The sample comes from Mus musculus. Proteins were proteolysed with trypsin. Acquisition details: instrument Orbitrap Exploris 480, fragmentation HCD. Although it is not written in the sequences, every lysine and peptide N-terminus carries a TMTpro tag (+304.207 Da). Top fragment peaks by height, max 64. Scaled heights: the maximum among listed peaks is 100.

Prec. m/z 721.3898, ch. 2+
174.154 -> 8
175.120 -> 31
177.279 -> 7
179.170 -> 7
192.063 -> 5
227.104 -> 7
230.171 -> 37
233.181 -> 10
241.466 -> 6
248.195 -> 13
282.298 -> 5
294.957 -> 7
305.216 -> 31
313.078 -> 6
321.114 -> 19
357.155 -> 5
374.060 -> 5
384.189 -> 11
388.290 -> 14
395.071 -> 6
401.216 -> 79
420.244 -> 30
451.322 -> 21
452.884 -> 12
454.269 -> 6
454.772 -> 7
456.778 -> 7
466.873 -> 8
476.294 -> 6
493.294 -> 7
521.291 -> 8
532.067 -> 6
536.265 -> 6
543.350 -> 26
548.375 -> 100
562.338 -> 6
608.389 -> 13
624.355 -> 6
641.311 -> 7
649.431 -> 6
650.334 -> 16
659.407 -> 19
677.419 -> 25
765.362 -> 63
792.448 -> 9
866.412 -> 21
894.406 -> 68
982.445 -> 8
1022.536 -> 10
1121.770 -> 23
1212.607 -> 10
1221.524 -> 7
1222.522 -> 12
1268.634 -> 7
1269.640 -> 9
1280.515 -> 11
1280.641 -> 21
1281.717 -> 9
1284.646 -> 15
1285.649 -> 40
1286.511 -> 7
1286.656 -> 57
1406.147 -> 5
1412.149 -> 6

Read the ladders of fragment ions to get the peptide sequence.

The precursor's neutral mass is 1440.765 Da, given m/z 721.3898 and charge 2+.

y fragments, read from the C-terminus, starting with one water and one proton (19.018):
y1 451.322: +432.304 = K(+304.21)
y2 548.375: +97.053 = P
y3 677.419: +129.044 = E
y4 792.448: +115.029 = D
y6 1022.536: +230.088 = maybe E + T; order not shown
From the last y ion to the whole peptide (MH+): 419.24 = D with the terminal +304.21

We read the b series from the N-terminus, starting from a proton (1.007):
b1 420.244: +419.237 = D with the terminal +304.21
b2 521.291: +101.047 = T
b3 650.334: +129.043 = E
b4 765.362: +115.028 = D
b5 894.406: +129.044 = E
Whole peptide (MH+, less water) minus the last b ion: 529.36 = maybe K(+304.21) + P; order not shown

Peptide matched to the spectrum: DTEDEPK, computed mass 1440.759 Da.

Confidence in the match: secure
Ion assignments: 548.375 [y2], 894.406 [b5], 765.362 [b4], 305.216 [tag ion], 420.244 [b1], 677.419 [y3], 451.322 [y1], 866.412 [a5], 659.407 [y3-H2O], 650.334 [b3], 1022.536 [y6], 792.448 [y4], 521.291 [b2], 493.294 [a2]